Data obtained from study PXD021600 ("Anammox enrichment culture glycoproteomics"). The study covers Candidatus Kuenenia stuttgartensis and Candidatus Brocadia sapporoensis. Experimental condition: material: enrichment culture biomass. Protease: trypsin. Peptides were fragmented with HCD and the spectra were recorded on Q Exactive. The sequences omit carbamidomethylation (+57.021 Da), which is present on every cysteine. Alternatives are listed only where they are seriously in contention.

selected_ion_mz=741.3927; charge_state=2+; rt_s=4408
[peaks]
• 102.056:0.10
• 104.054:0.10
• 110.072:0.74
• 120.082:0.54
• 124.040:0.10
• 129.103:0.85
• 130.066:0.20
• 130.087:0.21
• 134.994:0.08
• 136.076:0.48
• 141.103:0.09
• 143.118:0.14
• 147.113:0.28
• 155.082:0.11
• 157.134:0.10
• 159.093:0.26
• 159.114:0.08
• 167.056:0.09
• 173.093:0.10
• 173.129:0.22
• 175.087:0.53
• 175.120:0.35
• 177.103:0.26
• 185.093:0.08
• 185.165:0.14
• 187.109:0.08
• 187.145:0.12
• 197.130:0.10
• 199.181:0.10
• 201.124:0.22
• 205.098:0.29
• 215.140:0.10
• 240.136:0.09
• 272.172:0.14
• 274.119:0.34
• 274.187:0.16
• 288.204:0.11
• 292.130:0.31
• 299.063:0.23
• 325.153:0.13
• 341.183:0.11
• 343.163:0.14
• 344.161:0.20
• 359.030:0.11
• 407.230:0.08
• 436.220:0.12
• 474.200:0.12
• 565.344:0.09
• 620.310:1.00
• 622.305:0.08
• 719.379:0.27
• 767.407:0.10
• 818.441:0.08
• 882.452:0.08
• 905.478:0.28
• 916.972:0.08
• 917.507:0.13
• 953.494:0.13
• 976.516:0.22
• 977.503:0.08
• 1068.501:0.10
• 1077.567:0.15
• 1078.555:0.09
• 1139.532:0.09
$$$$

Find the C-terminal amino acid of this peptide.
K (lysine).

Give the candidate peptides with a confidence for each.
GFSLTASVVPSSAMK, probability 0.99

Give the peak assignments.
  147.113 y1
  436.220 y4
  620.310 y6
  719.379 y7
  818.441 y8
  905.478 y9
  976.516 y10
  1077.567 y11
  205.098 b2
  292.130 b3
  129.103 y1-H2O
  130.087 y1-NH3
  274.119 b3-H2O
  177.103 a2
  343.163 int PSSA
  474.200 int PSSAM
  104.054 Imm-M
  120.082 Imm-F